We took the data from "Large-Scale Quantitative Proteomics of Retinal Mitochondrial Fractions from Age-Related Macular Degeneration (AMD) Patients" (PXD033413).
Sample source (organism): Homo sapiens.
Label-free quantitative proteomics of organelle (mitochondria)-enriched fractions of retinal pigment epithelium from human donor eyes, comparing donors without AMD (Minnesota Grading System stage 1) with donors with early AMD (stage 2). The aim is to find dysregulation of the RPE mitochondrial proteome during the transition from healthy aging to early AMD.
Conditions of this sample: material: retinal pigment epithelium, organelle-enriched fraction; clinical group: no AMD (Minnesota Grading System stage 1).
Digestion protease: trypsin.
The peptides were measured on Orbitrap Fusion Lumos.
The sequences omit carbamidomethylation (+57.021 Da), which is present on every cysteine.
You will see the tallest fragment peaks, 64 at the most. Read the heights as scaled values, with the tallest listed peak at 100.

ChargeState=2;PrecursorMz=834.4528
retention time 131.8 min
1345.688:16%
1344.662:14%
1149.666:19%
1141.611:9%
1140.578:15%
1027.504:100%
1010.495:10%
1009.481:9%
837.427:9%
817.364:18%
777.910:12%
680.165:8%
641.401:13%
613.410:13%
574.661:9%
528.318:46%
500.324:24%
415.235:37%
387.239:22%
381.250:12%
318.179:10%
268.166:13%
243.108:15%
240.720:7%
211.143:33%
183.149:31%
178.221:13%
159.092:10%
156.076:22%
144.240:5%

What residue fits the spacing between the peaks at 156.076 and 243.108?
A gap of 87.032 fits serine (S), residue mass 87.032.

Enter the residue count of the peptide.
Its length is 16 residues.

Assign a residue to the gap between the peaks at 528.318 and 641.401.
The spacing comes out at 113.083. That corresponds to leucine or isoleucine (L/I), residue mass 113.084.

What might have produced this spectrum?
IPIGFIPLGETSSLSH [high]

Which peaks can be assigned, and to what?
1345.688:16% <none>
1344.662:14% <y13>
1149.666:19% <none>
1141.611:9% <none>
1140.578:15% <y11>
1027.504:100% <y10>
1010.495:10% <none>
1009.481:9% <y10-H2O>
837.427:9% <none>
817.364:18% <y8>
777.910:12% <y15²⁺>
680.165:8% <none>
641.401:13% <b6>
613.410:13% <none>
574.661:9% <none>
528.318:46% <b5>
500.324:24% <a5>
415.235:37% <int. PIGF>
387.239:22% <none>
381.250:12% <b4>
318.179:10% <int. IGF>
268.166:13% <int. PIG>
243.108:15% <y2>
240.720:7% <none>
211.143:33% <b2>
183.149:31% <a2>
178.221:13% <none>
159.092:10% <none>
156.076:22% <y1>
144.240:5% <none>

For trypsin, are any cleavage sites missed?
There are none.

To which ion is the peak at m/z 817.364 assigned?
m/z 817.364, ion y8, the last 8 residues (GETSSLSH), charge 1+.

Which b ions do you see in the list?
b2, b4, b5 and b6.